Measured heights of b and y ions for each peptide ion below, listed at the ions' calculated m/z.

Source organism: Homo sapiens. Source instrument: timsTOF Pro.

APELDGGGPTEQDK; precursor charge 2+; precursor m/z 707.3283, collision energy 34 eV
390.198=63 (y3)
519.241=69 (y4)
526.251=41 (b5)
620.289=39 (y5)
831.384=12 (y8)
888.406=71 (y9)
1003.433=100 (y10)
1024.458=46 (b11)

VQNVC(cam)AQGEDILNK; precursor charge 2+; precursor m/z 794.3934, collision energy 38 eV
228.134=100 (b2)
261.156=53 (y2)
342.177=56 (b3)
441.246=52 (b4)
601.276=83 (b5)
602.351=31 (y5)
672.313=54 (b6)
788.415=58 (y7)
800.372=30 (b7)
916.473=52 (y8)
987.511=38 (y9)
1101.463=57 (b10)
1147.541=84 (y10)
1214.547=59 (b11)
1246.610=32 (y11)
1360.653=33 (y12)

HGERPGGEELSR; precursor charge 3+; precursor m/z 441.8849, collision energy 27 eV
375.235=40 (y3)
422.712=46 (y8²⁺)
504.278=43 (y4)
565.283=52 (y10²⁺)
593.794=47 (y11²⁺)
633.320=100 (y5)
690.342=29 (y6)
747.363=41 (y7)
844.416=29 (y8)
949.412=30 (b9)

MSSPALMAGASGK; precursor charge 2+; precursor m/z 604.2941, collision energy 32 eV
219.080=56 (b2)
291.166=63 (y3)
362.203=29 (y4)
419.225=18 (y5)
474.202=44 (b5)
490.262=46 (y6)
621.302=52 (y7)
734.387=100 (y8)
805.424=22 (y9)
902.476=89 (y10)
989.508=27 (y11)
1076.541=29 (y12)

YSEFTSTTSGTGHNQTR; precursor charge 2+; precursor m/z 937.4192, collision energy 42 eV
380.145=85 (b3)
518.268=90 (y4)
527.214=90 (b4)
628.261=45 (b5)
655.327=62 (y5)
712.349=59 (y6)
715.293=100 (b6)
813.396=33 (y7)
870.418=42 (y8)
957.450=49 (y9)
1004.421=7 (b9)
1058.497=37 (y10)
1246.577=36 (y12)
1347.625=29 (y13)
1470.613=73 (b14)

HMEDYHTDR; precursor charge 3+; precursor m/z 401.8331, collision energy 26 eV
269.107=63 (b2)
290.146=71 (y2)
346.162=82 (y5²⁺)
391.194=53 (y3)
398.149=100 (b3)
513.176=56 (b4)
528.253=42 (y4)
676.240=49 (b5)
691.316=23 (y5)
806.343=13 (y6)
935.385=49 (y7)

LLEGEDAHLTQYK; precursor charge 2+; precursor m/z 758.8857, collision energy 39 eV
356.218=74 (b3)
539.282=44 (y4)
652.366=56 (y5)
657.309=61 (b6)
728.346=100 (b7)
789.425=29 (y6)
865.405=49 (b8)
975.489=50 (y8)
978.489=51 (b9)
1104.532=37 (y9)
1161.553=78 (y10)
1207.595=61 (b11)
1290.596=20 (y11)
1403.680=56 (y12)

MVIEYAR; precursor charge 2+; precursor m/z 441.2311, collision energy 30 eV
231.116=11 (b2)
409.219=29 (y3)
538.262=47 (y4)
651.346=100 (y5)
750.414=39 (y6)

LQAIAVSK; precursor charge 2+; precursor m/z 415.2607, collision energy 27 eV
234.145=28 (y2)
313.187=42 (b3)
333.213=68 (y3)
404.250=100 (y4)
517.334=24 (y5)
588.372=49 (y6)
716.430=31 (y7)

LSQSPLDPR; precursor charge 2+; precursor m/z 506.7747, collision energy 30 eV
272.172=45 (y2)
329.182=35 (b3)
387.199=41 (y3)
500.283=18 (y4)
513.267=56 (b5)
597.336=59 (y5)
812.426=100 (y7)
899.458=23 (y8)

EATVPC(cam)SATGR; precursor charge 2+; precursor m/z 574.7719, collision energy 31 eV
401.203=83 (b4)
491.257=57 (y5)
651.288=53 (y6)
748.341=41 (y7)
847.409=100 (y8)
948.457=58 (y9)
1019.494=87 (y10)

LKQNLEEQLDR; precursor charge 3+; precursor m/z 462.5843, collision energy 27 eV
290.146=29 (y2)
370.245=36 (b3)
403.230=32 (y3)
531.289=100 (y4)
597.372=23 (b5)
660.331=21 (y5)
726.414=25 (b6)
789.374=30 (y6)

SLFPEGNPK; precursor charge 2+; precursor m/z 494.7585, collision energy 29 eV
244.166=53 (y2)
415.230=52 (y4)
544.273=49 (y5)
641.325=100 (y6)
788.394=59 (y7)
842.404=23 (b8)